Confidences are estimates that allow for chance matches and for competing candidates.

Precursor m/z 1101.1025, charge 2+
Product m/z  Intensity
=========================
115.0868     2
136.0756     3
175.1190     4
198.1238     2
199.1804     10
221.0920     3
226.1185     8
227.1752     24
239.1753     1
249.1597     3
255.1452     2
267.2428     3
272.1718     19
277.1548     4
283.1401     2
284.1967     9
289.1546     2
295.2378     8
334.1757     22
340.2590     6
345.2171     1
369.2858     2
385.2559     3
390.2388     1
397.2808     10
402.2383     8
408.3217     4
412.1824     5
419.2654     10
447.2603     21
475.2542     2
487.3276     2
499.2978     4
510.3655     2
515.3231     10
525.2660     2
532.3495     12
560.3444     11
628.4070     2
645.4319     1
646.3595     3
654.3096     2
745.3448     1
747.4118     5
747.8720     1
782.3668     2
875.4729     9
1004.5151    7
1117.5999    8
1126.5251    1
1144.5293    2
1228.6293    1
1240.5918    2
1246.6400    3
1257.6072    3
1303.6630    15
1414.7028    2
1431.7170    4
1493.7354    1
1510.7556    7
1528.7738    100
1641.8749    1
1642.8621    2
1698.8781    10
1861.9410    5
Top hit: LLIYGLPQGELEQTFNIPR 0.99
Modifications: none
Molecular formula: C102H161N25O29
Calculated mass: 2200.1892 Da
Precursor mass error: +0.6 ppm
Intensity explained: 78%
Bond coverage: 16 of 18
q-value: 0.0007
Measured neutral mass: 2200.190 Da
Peaks accounted for:
- imm(Y), 136.0756
- y1, 175.1190
- PQ-CO internal, 198.1238
- a2, 199.1804
- YG internal, 221.0920
- PQ internal, 226.1185
- b2, 227.1752
- IY-CO internal, 249.1597
- y2-NH3, 255.1452
- y2, 272.1718
- IY internal, 277.1548
- PQG internal, 283.1401
- IYG internal, 334.1757
- b3, 340.2590
- y3, 385.2559
- LIY internal, 390.2388
- PQGE internal, 412.1824
- LIYG internal, 447.2603
- y4, 499.2978
- PQGEL internal, 525.2660
- a5, 532.3495
- b5, 560.3444
- PQGELE internal, 654.3096
- y6, 747.4118
- y7, 875.4729
- y8, 1004.5151
- y9, 1117.5999
- y10-H2O, 1228.6293
- y10, 1246.6400
- y11, 1303.6630
- y12-NH3, 1414.7028
- y12, 1431.7170
- y13-H2O, 1510.7556
- y13, 1528.7738
- y15, 1698.8781
- y16, 1861.9410

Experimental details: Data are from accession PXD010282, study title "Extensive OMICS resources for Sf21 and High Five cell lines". Species in the dataset: Spodoptera frugiperda and Trichoplusia ni. Peptides were produced with trypsin as the protease. Multiply charged fragments may be listed at their singly charged m/z, since the data were charge-deconvoluted.